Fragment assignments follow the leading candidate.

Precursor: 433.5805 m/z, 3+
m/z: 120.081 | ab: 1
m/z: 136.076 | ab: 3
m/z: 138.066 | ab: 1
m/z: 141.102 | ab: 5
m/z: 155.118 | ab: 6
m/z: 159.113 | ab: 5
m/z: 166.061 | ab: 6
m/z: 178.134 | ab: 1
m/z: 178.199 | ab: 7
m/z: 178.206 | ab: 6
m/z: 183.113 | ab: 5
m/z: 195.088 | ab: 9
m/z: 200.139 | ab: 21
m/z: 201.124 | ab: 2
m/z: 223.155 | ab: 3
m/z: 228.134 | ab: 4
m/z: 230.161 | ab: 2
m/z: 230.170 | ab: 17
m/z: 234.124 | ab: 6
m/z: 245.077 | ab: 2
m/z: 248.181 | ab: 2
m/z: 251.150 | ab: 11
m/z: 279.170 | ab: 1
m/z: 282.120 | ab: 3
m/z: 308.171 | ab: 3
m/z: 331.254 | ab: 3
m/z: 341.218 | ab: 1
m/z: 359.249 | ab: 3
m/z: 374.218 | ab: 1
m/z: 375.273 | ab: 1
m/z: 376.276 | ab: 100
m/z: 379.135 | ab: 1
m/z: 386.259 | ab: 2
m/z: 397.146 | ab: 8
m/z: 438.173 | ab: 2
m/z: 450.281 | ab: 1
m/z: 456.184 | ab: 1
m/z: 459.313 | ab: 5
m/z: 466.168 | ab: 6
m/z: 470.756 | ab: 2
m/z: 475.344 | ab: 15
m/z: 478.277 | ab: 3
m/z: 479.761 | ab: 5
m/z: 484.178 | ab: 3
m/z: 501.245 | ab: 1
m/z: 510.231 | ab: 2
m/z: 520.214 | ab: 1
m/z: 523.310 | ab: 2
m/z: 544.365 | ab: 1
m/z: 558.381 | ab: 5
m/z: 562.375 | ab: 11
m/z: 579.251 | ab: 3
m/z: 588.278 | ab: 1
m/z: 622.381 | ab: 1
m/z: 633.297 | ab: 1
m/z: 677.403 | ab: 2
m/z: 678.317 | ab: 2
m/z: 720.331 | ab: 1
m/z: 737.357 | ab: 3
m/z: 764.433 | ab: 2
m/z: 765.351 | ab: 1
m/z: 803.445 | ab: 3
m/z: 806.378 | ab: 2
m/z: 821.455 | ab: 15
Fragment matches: 376.28 = y1; 475.34 = y2; 562.38 = y3; 677.40 = y4; 764.43 = y5; 821.46 = y6; 479.76 = y7++; 228.13 = b2; 341.22 = b3; 478.28 = b4; 737.36 = b7; 359.25 = y1-NH3; 544.37 = y3-H2O; 803.45 = y6-H2O; 470.76 = y7-H2O++; 720.33 = b7-NH3; 806.38 = b8-H2O; 200.14 = a2; 450.28 = a4; 195.09 = int HG; 223.16 = int IH-CO; 251.15 = int IH; 282.12 = int HGS; 308.17 = int IHG; 397.15 = int HGSD; 230.17 = intact tag
Assignment: NIIHGSDSVK[TMT6plex]
Conf.: very high, 99%
Mass error: +0.3 ppm
Intensity explained: 70%
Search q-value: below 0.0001
Taxon: Mus musculus
Measured neutral mass: 1297.720 Da
Order not shown by the fragments: N1-I2

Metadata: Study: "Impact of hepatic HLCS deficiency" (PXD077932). Sample organism: Mus musculus. Digestion enzyme: trypsin. Mass spectrometer: Orbitrap Fusion Lumos. Fragmentation method: HCD.